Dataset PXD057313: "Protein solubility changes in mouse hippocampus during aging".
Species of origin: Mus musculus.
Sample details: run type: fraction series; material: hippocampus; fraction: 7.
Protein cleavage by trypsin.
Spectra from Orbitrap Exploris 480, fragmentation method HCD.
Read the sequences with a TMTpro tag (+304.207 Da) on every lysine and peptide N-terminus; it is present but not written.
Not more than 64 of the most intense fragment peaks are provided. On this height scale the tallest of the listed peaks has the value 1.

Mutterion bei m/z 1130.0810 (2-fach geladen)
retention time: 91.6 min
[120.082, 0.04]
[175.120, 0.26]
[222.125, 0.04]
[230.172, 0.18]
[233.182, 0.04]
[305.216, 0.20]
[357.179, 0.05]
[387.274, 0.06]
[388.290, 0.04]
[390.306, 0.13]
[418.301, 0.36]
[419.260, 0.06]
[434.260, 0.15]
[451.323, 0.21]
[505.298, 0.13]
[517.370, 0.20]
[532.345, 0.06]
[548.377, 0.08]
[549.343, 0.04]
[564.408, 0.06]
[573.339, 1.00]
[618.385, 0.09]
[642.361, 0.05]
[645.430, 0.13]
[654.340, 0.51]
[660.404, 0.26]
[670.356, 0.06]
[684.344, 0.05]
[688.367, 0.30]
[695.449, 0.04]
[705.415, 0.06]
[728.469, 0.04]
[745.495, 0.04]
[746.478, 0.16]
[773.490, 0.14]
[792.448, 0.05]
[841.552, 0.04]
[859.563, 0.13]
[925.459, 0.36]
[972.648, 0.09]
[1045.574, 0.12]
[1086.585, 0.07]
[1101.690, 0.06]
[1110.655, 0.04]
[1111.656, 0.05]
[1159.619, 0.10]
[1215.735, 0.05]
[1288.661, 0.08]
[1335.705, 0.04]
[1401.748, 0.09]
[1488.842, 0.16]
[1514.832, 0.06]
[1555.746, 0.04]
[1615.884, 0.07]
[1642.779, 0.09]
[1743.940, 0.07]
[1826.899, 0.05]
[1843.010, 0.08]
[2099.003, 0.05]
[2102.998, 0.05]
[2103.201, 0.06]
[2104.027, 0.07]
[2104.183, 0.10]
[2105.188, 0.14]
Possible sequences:
1. EALSSWLQDGVDGFQFR - 0.99
PTMs: only the fixed ones
Theoretical neutral mass: 2258.1292 Da
Mass error: +8.1 ppm
Bonds covered: 8 of 16
Protein: Amino acid transporter heavy chain SLC3A2 (Slc3a2, P10852)
Protein positions: 226-242
Precursor neutral mass: 2258.147 Da
Assignments:
* 175.120 = y1
* 654.340 = y5
* 925.459 = y8
* 434.260 = b1
* 505.298 = b2
* 618.385 = b3
* 705.415 = b4
* 792.448 = b5
* 357.179 = internal LQD
* 120.082 = immonium F
* 305.216 = tag ion